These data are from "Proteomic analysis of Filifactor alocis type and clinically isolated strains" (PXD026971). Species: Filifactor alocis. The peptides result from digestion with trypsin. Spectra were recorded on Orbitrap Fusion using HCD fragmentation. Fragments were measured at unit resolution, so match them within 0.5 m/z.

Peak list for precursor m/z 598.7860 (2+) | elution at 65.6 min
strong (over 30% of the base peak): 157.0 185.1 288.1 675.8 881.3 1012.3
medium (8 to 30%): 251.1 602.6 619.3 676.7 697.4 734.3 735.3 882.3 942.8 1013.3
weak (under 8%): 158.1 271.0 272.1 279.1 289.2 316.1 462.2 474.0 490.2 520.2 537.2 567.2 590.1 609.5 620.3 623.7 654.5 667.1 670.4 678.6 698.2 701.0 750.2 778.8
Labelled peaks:
490.2  y4
619.3  y5 +E
734.3  y6 +D
881.3  y7 +F
1012.3  y8 +M
185.1  b2 +AI
316.1  b3 +M
157.0  a2
288.1  y2 or a3
620.3  y5 M+1
735.3  y6 M+1
882.3  y7 M+1
1013.3  y8 M+1
Best hit: AIMFDESDIR
Estimated probability: 99%
Mods: none
Elemental formula: C51H81N13O18S
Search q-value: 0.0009
Protein match: DNA gyrase subunit A (gyrA, D6GSU6)
Location: 669-678
Organism: Filifactor alocis